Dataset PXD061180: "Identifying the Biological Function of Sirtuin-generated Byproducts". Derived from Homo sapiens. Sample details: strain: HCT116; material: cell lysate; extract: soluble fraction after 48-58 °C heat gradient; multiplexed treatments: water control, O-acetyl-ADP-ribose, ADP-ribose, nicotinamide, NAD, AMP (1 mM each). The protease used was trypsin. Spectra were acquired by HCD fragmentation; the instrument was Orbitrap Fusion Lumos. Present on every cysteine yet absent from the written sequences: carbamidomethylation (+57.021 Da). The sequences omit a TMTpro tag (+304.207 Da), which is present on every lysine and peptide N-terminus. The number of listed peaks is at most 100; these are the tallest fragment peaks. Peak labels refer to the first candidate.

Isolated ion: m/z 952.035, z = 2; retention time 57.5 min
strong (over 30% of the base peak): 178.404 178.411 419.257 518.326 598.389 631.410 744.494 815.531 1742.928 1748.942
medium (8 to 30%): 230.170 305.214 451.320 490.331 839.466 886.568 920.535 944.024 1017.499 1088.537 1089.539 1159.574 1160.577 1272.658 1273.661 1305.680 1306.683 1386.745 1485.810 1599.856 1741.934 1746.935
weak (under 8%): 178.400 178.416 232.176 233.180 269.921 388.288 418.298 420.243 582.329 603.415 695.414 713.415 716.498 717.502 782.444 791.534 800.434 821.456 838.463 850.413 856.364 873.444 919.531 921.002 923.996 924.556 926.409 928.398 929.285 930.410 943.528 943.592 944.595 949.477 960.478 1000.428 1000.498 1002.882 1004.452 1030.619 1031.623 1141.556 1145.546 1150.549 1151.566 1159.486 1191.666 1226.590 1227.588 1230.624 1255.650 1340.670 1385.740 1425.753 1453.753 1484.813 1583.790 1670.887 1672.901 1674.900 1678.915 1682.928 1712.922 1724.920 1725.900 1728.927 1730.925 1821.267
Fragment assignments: 305.214 = tag ion; 419.257 = b1; 451.320 = y1; 490.331 = a2; 518.326 = b2; 598.389 = y2; 603.415 = a3; 631.410 = b3; 713.415 = y3; 716.498 = a4; 744.494 = b4; 815.531 = b5; 873.444 = y4; 886.568 = b6; 943.528 = precursor-NH3^2; 943.592 = b7; 944.024 = precursor-NH3^2 isotope; 960.478 = y5; 1017.499 = y6; 1030.619 = b8; 1031.623 = b8 isotope; 1088.537 = y7; 1089.539 = y7 isotope; 1141.556 = y8-H2O; 1159.574 = y8; 1160.577 = y8 isotope; 1272.658 = y9; 1305.680 = b10; 1306.683 = b10 isotope; 1385.740 = y10; 1484.813 = y11
Assignment: NVLLAAGSCDFK 99%
Molecular formula: C72[13C]14H141N17[15N]4O24S
Theoretical neutral mass: 1902.0530 Da
Bond coverage: 11 of 11
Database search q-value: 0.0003
Neutral mass: 1902.055 Da
Peptide ends: one end was not made by the enzyme